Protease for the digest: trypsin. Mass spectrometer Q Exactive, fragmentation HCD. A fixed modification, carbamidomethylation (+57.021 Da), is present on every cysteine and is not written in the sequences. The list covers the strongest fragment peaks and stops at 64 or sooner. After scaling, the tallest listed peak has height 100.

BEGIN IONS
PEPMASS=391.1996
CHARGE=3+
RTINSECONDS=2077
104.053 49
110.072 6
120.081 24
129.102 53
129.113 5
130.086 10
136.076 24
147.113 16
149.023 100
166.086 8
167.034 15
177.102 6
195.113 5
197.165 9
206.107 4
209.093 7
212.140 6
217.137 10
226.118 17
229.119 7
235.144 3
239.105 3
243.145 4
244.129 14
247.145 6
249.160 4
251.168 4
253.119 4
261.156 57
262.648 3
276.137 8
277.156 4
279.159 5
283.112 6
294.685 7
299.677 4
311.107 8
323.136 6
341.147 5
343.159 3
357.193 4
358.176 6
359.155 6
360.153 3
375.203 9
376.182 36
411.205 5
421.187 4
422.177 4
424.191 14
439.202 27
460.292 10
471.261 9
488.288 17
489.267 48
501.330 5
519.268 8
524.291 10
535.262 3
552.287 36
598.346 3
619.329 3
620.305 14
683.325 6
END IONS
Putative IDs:
1. KM[Oxidation]YLMLDNK (99%)
Calculated monoisotopic mass: 1170.5777 Da
Error: -0.6 ppm
Matched intensity: 62%
Taxon: Homo sapiens
Observed mass: 1170.577 Da
Residues whose order the peaks leave open: K1-M2
Identified fragments: 147.113 (y1) | 261.156 (y2) | 376.182 (y3) | 489.267 (y4) | 620.305 (y5) | 276.137 (b2) | 439.202 (b3) | 552.287 (b4) | 683.325 (b5) | 129.102 (y1-H2O) | 130.086 (y1-NH3) | 243.145 (y2-H2O) | 244.129 (y2-NH3) | 359.155 (y3-NH3) | 212.140 (b2-CH4SO) | 375.203 (b3-CH4SO) | 421.187 (b3-H2O) | 422.177 (b3-NH3) | 488.288 (b4-CH4SO) | 535.262 (b4-NH3) | 619.329 (b5-CH4SO) | 411.205 (a3) | 524.291 (a4) | 229.119 (internal LD) | 249.160 (internal YL-CO) | 277.156 (internal YL) | 283.112 (internal M[Oxidation]Y-CO) | 311.107 (internal M[Oxidation]Y) | 343.159 (internal LDN) | 424.191 (internal M[Oxidation]YL) | 104.053 (immonium M) | 136.076 (immonium Y)